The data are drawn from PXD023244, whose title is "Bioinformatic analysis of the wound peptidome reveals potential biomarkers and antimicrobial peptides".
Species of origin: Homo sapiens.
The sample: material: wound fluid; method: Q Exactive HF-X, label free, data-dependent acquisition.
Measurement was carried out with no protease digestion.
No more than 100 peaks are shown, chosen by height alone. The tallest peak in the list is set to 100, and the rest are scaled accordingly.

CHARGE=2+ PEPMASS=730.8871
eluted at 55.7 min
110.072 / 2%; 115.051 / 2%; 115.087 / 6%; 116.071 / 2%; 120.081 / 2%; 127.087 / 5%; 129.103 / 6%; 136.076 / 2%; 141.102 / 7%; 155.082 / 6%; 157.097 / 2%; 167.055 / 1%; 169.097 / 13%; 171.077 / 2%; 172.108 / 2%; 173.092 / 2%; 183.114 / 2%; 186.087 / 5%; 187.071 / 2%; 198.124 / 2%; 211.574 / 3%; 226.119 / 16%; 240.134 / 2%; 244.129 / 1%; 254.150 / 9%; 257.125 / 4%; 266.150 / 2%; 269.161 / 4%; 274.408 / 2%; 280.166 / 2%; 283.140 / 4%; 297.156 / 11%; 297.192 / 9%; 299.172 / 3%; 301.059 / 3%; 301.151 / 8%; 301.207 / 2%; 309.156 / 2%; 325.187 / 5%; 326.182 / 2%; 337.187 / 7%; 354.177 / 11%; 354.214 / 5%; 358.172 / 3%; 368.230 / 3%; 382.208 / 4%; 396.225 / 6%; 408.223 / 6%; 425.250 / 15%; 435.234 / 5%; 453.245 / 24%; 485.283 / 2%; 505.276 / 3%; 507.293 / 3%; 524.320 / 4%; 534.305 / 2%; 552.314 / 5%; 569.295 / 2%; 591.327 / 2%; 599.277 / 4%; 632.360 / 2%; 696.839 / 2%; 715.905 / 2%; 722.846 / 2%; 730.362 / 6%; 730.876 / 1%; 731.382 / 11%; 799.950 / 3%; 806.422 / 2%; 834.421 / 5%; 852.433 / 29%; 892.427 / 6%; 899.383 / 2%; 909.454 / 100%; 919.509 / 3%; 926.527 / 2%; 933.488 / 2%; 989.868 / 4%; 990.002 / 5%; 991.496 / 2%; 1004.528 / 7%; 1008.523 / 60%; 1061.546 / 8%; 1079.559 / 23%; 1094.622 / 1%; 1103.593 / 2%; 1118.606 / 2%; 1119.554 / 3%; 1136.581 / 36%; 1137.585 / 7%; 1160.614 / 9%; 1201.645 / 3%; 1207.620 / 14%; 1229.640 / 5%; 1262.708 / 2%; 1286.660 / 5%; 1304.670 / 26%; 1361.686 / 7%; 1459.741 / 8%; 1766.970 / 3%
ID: VGPAGAVGPRGPSGPQG, 99%
Modified residues: none
Chemical formula: C62H101N21O20
Calculated mass: 1459.7532 Da
Explained intensity: 76%
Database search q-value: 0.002
Protein match: Collagen alpha-2(I) chain (COL1A2, P08123)
Residues: 987-1003
Protein's organism: Homo sapiens
Fragment assignments:
internal-GP-CO: 127.09
a2: 129.10
internal-PA-CO: 141.10
internal-GP: 155.08
b2: 157.10
internal-PA: 169.10
y2-H2O: 186.09
y2-NH3: 187.07
internal-PQ-CO: 198.12
internal-PQ: 226.12
b3: 254.15
y3-H2O: 283.14
internal-PAGA: 297.16
a4: 297.19
internal-AGAV: 299.17
y3: 301.15
b4: 325.19
a5: 354.21
y4: 358.17
b5: 382.21
internal-PAGAV: 396.23
a6: 425.25
b6-H2O: 435.23
b6: 453.25
a7: 524.32
b7-H2O: 534.31
b7: 552.31
b8-H2O: 591.33
y7: 599.28
y9-H2O: 834.42
y9: 852.43
y10-NH3: 892.43
y10: 909.45
b11: 919.51
y11-NH3: 991.50
y11: 1008.52
y12-H2O: 1061.55
y12: 1079.56
b13: 1103.59
y13-NH3: 1119.55
y13: 1136.58
y13 M+1: 1137.59
b14: 1160.61
y14: 1207.62
y15-H2O: 1286.66
y15: 1304.67
y16: 1361.69